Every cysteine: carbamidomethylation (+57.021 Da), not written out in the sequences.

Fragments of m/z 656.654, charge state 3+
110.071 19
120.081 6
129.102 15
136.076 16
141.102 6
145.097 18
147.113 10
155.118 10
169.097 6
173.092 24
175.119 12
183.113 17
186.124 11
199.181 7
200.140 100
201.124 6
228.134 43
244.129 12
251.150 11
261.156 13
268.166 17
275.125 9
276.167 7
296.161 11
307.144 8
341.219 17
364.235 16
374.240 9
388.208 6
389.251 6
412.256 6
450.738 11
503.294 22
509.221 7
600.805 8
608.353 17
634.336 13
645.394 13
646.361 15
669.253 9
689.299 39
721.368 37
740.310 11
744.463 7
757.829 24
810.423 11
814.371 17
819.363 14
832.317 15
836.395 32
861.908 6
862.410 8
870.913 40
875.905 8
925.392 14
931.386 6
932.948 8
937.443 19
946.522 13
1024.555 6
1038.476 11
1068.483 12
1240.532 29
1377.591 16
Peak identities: {"imm(H)": 110.071, "y1": 175.119, "y3-H2O^2": 186.124, "a2": 200.140, "b2": 228.134, "internal LH": 251.150, "internal HH": 275.125, "y2": 276.167, "b3": 341.219, "internal ILH": 364.235, "internal LHH": 388.208, "y3": 389.251, "b8^2": 450.738, "y4": 503.294, "y5": 634.336, "y12^2": 689.299, "y6": 721.368, "y13^2": 757.829, "y14^2": 814.371, "y7-NH3": 819.363, "y7": 836.395, "y15-H2O^2": 861.908, "y15-H2O^2 13C": 862.410, "y15^2": 870.913, "y8": 937.443, "y9": 1068.483, "y11": 1240.532, "y12": 1377.591}
Best candidate: NLILHHGDMTDSMNLTR (99%)
Elemental formula: C81H134N26O27S2
Matched intensity: 60%
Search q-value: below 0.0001
Order not shown by the fragments: N1-L2, G7-D8

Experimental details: The study covers Sulfurospirillum multivorans and Sulfurospirillum cavolei NBRC 109482. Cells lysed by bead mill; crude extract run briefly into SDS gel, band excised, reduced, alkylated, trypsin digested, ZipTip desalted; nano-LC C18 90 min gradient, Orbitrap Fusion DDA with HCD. Sample conditions: material: cells; extract: crude extract, short SDS gel cleanup. The protein sample was treated with trypsin for digestion. MS2 spectra: HCD, acquired on Orbitrap Fusion.